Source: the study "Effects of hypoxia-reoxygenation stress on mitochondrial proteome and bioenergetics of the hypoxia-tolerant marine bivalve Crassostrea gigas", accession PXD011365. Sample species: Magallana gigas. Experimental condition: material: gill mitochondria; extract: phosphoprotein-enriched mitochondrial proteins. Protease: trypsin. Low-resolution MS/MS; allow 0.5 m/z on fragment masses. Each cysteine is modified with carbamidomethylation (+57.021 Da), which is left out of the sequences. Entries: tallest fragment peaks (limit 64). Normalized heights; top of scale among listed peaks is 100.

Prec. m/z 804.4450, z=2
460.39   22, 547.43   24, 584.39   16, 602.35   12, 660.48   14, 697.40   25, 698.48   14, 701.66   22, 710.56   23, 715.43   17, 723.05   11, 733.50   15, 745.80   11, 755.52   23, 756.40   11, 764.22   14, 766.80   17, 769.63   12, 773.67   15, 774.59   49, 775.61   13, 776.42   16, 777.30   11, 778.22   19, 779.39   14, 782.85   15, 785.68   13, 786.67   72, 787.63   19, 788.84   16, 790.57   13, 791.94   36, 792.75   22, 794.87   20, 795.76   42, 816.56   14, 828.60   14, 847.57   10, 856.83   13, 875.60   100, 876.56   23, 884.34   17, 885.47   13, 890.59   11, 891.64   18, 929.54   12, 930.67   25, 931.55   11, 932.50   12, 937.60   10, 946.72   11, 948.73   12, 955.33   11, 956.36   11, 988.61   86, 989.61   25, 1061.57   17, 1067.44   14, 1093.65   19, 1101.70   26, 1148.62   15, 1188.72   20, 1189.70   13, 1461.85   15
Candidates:
1) STSGSSLLTNLSSLLK (0.99)
Modifications: none
Molecular formula: C68H122N18O26
Calculated monoisotopic mass: 1606.8778 Da
Precursor mass error: -1.4 ppm
Share of listed intensity explained: 45%
Backbone bonds with an ion: 10 of 15
Order taken from the database: S1-T2, S3-S5, S13-L15
Labelled peaks: y(4) (460.39) | y(5) (547.43) | b(7)-H2O (602.35) | y(6) (660.48) | y(14)++ (710.56) | b(8)-H2O (715.43) | b(8) (733.50) | y(7) (774.59) | y(7) isotope (775.61) | parent-H2O++ (795.76) | b(9)-H2O (816.56) | y(8) (875.60) | y(8) isotope (876.56) | y(9) (988.61) | y(9) isotope (989.61) | b(11) (1061.57) | y(10) (1101.70) | b(12) (1148.62) | y(11) (1188.72) | y(11) isotope (1189.70) | b(15) (1461.85)